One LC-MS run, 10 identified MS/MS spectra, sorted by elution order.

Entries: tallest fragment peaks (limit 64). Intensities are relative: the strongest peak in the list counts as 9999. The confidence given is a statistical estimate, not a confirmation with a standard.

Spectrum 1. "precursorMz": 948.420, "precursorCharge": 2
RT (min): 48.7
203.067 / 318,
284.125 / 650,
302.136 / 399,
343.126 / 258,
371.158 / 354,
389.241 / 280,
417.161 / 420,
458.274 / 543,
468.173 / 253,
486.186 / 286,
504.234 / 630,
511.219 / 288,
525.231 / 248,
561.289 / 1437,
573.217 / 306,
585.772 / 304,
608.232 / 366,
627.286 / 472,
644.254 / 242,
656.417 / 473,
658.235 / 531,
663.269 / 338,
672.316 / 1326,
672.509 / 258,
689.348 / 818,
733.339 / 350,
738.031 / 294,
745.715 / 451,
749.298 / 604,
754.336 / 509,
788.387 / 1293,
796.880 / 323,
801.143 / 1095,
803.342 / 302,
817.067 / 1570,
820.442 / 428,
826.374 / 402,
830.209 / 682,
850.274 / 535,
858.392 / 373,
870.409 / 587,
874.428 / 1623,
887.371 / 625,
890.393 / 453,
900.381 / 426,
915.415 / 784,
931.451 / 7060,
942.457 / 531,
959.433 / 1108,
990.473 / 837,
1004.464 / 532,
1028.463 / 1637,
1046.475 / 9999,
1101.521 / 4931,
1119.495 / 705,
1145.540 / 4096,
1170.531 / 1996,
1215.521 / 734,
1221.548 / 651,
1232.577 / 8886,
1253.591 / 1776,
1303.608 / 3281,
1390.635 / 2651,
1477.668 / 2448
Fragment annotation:
ion	m/z
y3 +LEK	389.241
y5 +GD	561.289
y6 +Q	689.348
y8 +GQ	874.428
y9 +G	931.451
y10 +D	1046.475
y11 +V	1145.540
y12 +S	1232.577
y13 +A	1303.608
y14 +S	1390.635
y15 +S	1477.668
b2 +DS	203.067
b3 +V	302.136
b4 +D	417.161
b8	749.298
y6-NH3	672.316
y10-H2O	1028.463
b3-H2O	284.125
b5-H2O	486.186
b6-H2O	573.217
b7-H2O	644.254
Likeliest peptide: DSVDSSASVDGGQQGDLEK picked at isotope +2
Chance of being right: 0.99
Alternative assignments: none close

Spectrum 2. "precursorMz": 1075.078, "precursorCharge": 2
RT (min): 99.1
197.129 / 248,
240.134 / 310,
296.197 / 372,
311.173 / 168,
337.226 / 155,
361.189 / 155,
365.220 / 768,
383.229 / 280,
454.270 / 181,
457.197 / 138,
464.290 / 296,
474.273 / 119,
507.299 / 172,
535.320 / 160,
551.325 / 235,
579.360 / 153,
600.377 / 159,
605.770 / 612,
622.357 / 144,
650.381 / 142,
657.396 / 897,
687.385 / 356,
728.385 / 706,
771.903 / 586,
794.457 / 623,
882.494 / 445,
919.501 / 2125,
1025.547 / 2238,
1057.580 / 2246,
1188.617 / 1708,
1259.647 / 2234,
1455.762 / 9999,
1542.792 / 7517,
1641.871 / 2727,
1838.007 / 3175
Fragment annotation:
ion	m/z
y6	600.377
y7 +G	657.396
y8 +H	794.457
y11 +GSS	1025.547
y12 +Y	1188.617
y13 +A	1259.647
y15 +PV	1455.762
y15 2+	728.385
y16 +S	1542.792
y16 2+	771.903
y17 +V	1641.871
y19 +PV	1838.007
y19 2+	919.501
b3 +AAP	240.134
b4 +A	311.173
b6 +PV	507.299
internal-PV	197.129
internal-PVV	296.197
internal-PAPV	365.220
internal-PVVS	383.229
internal-PSLVG	454.270
internal-PAPVV	464.290
internal-PAPVVS	551.325
Likeliest peptide: AAPAPVVSPVAYGSSHGPSLVGK picked at isotope +1
Chance of being right: 0.99
Alternative assignments: none close

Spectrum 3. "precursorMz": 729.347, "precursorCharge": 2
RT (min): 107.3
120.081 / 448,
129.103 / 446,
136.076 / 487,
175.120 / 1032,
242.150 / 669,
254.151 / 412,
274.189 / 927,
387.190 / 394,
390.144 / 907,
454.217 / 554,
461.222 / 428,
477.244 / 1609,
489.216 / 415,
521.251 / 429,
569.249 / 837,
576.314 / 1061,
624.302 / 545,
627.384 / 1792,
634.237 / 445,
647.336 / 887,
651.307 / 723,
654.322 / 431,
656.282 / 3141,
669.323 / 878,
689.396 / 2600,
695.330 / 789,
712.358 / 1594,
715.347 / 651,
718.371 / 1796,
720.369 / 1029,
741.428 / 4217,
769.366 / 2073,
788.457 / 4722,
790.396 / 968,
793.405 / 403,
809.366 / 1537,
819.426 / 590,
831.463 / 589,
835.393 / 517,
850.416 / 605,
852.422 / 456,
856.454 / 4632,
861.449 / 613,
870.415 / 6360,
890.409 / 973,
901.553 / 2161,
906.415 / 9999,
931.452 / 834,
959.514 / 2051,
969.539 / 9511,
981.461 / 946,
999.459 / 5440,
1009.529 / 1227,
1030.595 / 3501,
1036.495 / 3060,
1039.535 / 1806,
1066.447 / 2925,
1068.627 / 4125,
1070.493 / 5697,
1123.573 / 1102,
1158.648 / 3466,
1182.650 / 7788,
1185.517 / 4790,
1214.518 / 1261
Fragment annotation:
ion	m/z
y1 +R	175.120
y4 +SFC(cam)	569.249
y5 +S	656.282
y6 +L	769.366
y7 +T	870.415
y8 +E	999.459
y9 +A	1070.493
y10 +D	1185.517
b4	387.190
b3-H2O	254.151
immonium F	120.081
Likeliest peptide: ASLDAETLSSFC(cam)R picked at isotope +1
Chance of being right: 0.99
Alternative assignments: none close

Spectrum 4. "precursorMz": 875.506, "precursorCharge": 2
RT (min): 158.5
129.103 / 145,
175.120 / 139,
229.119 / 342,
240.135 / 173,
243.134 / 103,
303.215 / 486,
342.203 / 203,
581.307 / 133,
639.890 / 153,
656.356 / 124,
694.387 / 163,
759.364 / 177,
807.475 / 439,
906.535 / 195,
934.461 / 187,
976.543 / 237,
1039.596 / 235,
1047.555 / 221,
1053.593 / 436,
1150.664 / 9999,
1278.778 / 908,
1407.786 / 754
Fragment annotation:
ion	m/z
y1 +R	175.120
y2 +K	303.215
y4 +YD	581.307
y5 +L	694.387
y6 +L	807.475
y7 +V	906.535
y8 +F	1053.593
y9 +P	1150.664
y10 +K	1278.778
y10 2+	639.890
y11 +E	1407.786
b2 +VE	229.119
b3 +L	342.203
internal-EL	243.134
Likeliest peptide: VELEKPFVLLYDKR picked at isotope +1
Chance of being right: 0.99
Alternative assignments: none close

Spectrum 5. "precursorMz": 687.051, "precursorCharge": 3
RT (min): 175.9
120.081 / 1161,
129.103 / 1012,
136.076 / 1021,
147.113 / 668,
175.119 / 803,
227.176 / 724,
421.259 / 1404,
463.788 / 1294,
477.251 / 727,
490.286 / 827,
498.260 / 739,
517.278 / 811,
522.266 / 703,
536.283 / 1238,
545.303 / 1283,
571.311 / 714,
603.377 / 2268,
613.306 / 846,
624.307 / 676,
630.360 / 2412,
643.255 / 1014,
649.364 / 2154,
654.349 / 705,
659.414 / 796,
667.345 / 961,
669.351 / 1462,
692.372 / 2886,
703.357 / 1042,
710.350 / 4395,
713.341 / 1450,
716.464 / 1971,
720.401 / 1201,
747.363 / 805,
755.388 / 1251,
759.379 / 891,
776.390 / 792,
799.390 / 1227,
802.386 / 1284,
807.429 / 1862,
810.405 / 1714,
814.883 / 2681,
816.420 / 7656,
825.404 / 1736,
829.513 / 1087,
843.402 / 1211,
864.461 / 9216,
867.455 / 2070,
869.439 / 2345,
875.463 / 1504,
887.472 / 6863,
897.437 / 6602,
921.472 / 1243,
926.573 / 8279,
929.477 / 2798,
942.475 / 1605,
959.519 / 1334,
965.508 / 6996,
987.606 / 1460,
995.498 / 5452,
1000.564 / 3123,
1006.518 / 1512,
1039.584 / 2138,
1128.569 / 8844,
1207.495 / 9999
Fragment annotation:
ion	m/z
y1 +K	147.113
y4 +ETL	490.286
y5 +I	603.377
y6 +L	716.464
y9 +TAV	987.606
b8	843.402
b9 +V	942.475
y1-H2O	129.103
b8-H2O	825.404
b12-NH3 2+	613.306
Likeliest peptide: ISGSLHM(ox)TVQTAVLIETLK picked at isotope +2
Chance of being right: 0.85
Alternative assignments: none close

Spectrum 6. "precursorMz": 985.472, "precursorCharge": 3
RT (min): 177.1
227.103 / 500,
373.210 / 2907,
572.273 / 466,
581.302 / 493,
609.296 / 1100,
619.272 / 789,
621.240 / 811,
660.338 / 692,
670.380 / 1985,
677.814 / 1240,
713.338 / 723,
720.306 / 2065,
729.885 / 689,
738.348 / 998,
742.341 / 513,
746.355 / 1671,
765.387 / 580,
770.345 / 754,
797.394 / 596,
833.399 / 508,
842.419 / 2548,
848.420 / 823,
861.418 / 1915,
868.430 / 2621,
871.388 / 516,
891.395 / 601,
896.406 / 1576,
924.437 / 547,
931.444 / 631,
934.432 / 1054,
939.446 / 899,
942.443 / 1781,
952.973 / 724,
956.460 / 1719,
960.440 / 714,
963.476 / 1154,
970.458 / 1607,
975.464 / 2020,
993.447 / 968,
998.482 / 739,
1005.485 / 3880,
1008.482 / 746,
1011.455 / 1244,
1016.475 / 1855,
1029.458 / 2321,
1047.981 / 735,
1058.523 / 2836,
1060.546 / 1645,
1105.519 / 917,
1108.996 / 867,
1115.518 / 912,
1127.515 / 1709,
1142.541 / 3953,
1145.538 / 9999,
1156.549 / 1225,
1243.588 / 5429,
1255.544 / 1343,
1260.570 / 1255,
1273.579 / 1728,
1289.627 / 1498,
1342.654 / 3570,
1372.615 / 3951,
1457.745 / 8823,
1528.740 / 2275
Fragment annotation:
ion	m/z
y3 +PEK	373.210
y6 +SPL	670.380
y8 +GD	842.419
y9 +Y	1005.485
y10 +H	1142.541
y11 +T	1243.588
y12 +V	1342.654
y13 +W	1528.740
b5	609.296
b6 +E	738.348
b9 +GFS	1029.458
b11 +PE	1255.544
b12 2+ +V	677.814
b13 2+ +A	713.338
b9-H2O	1011.455
b11-H2O 2+	619.272
b18-NH3 2+	1047.981
a5	581.302
Likeliest peptide: EKDHVEGFSPEVAWVTHYGDSPLPEK picked at isotope +1
Chance of being right: 0.99
Alternative assignments: none close

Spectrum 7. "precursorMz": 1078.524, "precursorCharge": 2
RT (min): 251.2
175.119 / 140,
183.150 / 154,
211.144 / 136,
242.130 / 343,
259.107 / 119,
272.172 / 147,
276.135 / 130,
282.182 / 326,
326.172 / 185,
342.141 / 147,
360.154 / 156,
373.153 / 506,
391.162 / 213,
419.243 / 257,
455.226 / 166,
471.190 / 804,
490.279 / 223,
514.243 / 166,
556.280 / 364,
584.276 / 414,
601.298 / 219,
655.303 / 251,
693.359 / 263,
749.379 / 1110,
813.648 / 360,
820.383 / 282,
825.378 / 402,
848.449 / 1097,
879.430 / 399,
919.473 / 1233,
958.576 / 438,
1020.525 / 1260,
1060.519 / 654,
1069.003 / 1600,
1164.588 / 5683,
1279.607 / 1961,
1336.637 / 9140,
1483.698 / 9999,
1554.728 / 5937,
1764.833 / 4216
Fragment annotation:
ion	m/z
y1 +R	175.119
y2 +P	272.172
y3 +F	419.243
y4 +A	490.279
y7 +GMA	749.379
y8 +V	848.449
y9 +A	919.473
y10 +T	1020.525
y12 +GS	1164.588
y13 +D	1279.607
y14 +G	1336.637
y15 +F	1483.698
y16 +A	1554.728
b2 +QF	276.135
b3 +D	391.162
b5 +PL	601.298
b2-NH3	259.107
b3-H2O	373.153
b4-NH3	471.190
b5-NH3	584.276
b6-NH3	655.303
parent-H2O 2+	1069.003
internal-PL-CO	183.150
internal-PL	211.144
internal-PLA	282.182
internal-DPL	326.172
internal-FDP	360.154
Likeliest peptide: QFDPLAFGDGSTAVGMAAFPR picked at isotope +1
Chance of being right: 0.99
Alternative assignments: none close

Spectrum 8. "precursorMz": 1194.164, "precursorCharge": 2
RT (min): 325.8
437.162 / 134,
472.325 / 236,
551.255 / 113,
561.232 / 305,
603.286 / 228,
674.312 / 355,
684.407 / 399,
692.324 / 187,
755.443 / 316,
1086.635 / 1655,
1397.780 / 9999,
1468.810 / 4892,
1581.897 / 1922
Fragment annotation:
ion	m/z
y4	472.325
y6 +PD	684.407
y7 +A	755.443
y10 +FAL	1086.635
y13 +PVD	1397.780
y14 +A	1468.810
y15 +L	1581.897
Likeliest peptide: IISYADAALAPVDFALAPDLAIR picked at isotope +1
Chance of being right: 0.90
Alternative assignments: none close

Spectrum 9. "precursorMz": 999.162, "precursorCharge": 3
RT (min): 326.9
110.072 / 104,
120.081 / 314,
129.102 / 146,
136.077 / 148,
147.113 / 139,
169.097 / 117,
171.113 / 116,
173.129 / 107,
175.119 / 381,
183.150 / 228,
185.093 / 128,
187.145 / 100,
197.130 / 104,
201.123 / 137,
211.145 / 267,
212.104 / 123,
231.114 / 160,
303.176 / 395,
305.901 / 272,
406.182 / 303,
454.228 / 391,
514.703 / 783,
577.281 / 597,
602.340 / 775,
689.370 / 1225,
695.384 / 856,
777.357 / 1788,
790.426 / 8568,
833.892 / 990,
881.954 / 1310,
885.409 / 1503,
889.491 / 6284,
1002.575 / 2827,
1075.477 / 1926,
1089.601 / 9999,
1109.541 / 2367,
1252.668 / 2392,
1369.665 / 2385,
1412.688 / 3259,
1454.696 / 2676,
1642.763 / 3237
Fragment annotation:
ion	m/z
y1 +R	175.119
y2 +Q	303.176
y4 +WL	602.340
y5 +S	689.370
y6 +T	790.426
y7 +V	889.491
y8 +L	1002.575
y9 +S	1089.601
y10 +Y	1252.668
y11 +C(cam)	1412.688
y13 +ET	1642.763
b2 +LP	211.145
b10	1109.541
a2	183.150
internal-PA	169.097
internal-SL-CO	173.129
internal-PS	185.093
internal-SL	201.123
immonium Y	136.077
Likeliest peptide: LPSPAEQEKEIEETC(cam)YSLVTSWLQR picked at isotope +2
Chance of being right: 0.99
Alternative assignments: none close

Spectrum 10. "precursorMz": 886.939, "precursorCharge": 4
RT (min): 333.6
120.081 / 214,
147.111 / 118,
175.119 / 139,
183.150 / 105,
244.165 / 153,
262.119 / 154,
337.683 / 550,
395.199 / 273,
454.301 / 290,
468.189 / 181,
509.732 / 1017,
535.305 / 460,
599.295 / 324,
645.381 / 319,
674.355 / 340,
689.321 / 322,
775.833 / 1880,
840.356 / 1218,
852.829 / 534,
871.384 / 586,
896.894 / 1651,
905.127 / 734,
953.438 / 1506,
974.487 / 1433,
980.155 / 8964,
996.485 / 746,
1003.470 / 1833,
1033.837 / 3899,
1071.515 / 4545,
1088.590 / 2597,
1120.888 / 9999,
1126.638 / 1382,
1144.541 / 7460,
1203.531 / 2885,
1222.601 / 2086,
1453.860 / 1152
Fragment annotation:
ion	m/z
y1 +R	175.119
y5	674.355
y5 2+	337.683
y6 2+ +D	395.199
y8 2+ +ND	509.732
y13 2+	775.833
y14 2+ +E	840.356
y15 2+ +L	896.894
y16 2+ +L	953.438
y25 3+	980.155
y27 3+ +NC(cam)	1071.515
immonium F	120.081
Likeliest peptide: IAFNC(cam)PELRPDILVLLEGC(cam)LSDNDDEVRDR picked at isotope +1
Chance of being right: 0.85
Alternative assignments: none close

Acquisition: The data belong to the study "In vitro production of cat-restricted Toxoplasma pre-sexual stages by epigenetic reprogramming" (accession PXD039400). Organisms in this study: Homo sapiens and Toxoplasma gondii RH. Sample conditions: strain: RH AP2XII-1 mAID / AP2XI-2 mAID; material: infected human foreskin fibroblast cells; genotype: AP2XII-1 and AP2XI-2 conditional double knockdown (auxin-inducible degron); treatment: indole-3-acetic acid (AP2 depletion); time: 48 h; medium: DMEM with 10% fetal bovine serum. Proteolytic enzyme: trypsin. MS used: Q Exactive HF.